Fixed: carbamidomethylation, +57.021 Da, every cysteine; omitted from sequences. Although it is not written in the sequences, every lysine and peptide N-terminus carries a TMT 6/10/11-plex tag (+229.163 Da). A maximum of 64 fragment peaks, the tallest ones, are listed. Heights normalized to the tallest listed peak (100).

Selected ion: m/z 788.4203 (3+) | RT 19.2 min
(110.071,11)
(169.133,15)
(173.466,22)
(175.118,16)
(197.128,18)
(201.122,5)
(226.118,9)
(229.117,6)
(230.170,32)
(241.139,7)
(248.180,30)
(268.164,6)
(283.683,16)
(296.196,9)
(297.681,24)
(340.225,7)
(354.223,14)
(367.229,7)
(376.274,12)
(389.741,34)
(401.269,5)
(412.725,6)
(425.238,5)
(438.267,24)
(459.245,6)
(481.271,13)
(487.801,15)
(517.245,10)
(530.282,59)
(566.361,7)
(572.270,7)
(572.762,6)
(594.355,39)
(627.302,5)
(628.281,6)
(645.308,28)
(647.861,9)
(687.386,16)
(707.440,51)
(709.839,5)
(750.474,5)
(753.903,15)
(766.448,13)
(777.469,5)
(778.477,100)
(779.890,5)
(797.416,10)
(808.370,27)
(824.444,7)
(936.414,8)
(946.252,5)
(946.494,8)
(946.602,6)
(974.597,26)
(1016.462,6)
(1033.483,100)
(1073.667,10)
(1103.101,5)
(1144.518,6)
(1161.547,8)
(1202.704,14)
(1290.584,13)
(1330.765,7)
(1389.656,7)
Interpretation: HNLIAPVVEQPQYN[+0.9840]AFHR, 99%
Mods: deamidation on N14
Calculated monoisotopic mass: 2362.2385 Da
Precursor mass error: +0.2 ppm
Observed mass: 2362.239 Da
Marked peaks: {"b5": 778.477, "y8": 1033.483, "y4": 530.282, "b4": 707.440, "b3": 594.355, "b5++": 389.741, "whole tag": 230.170, "y5": 645.308, "y6": 808.370, "b7": 974.597, "b3++": 297.681, "b6++": 438.267, "int(PV)": 197.128, "y1": 175.118, "b7++": 487.801, "int(PV-CO)": 169.133, "b9": 1202.704, "b4++": 354.223, "b2": 481.271, "y10": 1290.584, "imm H": 110.071, "y8++": 517.245, "b8": 1073.667, "int(QP)": 226.118, "int(PVV)": 296.196, "y9": 1161.547, "a3": 566.361, "b2++": 241.139, "b10": 1330.765, "y11": 1389.656, "b1": 367.229, "y9-NH3": 1144.518, "y5-NH3": 628.281, "y3": 459.245, "y9-NH3++": 572.762, "a7": 946.602, "int(VE)": 229.117, "y8-NH3": 1016.462, "int(APV)": 268.164, "int(PVVE)": 425.238, "int(VE-CO)": 201.122}

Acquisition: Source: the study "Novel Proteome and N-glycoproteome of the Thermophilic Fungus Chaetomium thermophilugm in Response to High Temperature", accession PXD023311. Source organism: Thermochaetoides thermophila. Conditions of this sample: strain: CGMCC 3.17990; material: mycelium; medium: CCM medium; time: 3 days growth; temperature: 30, 50 and 55 °C mixed in one TMT set; fraction: 5. Protease used: trypsin. Mass spectrometer: Q Exactive Plus. Fragmentation method: HCD.